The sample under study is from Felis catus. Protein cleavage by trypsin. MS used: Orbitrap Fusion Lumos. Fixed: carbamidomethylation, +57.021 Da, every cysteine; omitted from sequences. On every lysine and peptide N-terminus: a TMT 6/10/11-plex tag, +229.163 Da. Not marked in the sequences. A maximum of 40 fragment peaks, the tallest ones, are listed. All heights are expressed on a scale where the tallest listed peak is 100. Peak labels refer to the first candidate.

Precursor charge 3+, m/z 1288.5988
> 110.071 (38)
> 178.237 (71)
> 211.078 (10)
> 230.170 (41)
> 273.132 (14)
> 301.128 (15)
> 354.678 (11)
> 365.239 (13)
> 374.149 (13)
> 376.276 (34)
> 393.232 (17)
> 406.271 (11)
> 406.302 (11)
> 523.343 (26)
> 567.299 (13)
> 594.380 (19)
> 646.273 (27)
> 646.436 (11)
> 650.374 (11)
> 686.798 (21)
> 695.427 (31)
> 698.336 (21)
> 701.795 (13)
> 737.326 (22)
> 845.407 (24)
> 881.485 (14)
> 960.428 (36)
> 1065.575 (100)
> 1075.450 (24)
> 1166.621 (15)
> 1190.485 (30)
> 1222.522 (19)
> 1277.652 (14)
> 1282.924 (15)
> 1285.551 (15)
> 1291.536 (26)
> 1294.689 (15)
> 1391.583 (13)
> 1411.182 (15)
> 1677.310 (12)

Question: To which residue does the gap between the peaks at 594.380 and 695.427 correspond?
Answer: The spacing of 101.047 matches threonine (T), whose residue mass is 101.048.

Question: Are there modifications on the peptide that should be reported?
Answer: No, nothing to report.

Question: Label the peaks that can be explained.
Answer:
| m/z | ion |
|---|---|
| 376.276 | y1 +K |
| 523.343 | y2 +F |
| 594.380 | y3 +A |
| 695.427 | y4 +T |
| 881.485 | y6 +GE |
| 1065.575 | y8 +PS |
| 1166.621 | y9 +T |
| 1294.689 | y10 +Q |
| 393.232 | b1 +Y |
| 567.299 | b3 +SS |
| 698.336 | b4 +M |
| 845.407 | b5 +F |
| 960.428 | b6 +D |
| 1075.450 | b7 +D |
| 1190.485 | b8 +D |
| 1291.536 | b9 +T |
| 1285.551 | b19^2 |
| 1277.652 | y10-NH3 |
| 1391.583 | b21-NH3^2 |
| 365.239 | a1 |
| 1282.924 | prec-NH3^3 |
| 273.132 | int YH-CO |
| 301.128 | int YH |
| 374.149 | int CNV |
| 110.071 | Imm-H |
| 230.170 | intact tag |

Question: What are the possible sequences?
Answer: YSSMFDDDTVTEYIYHCNVQTPSGETAFK (99%)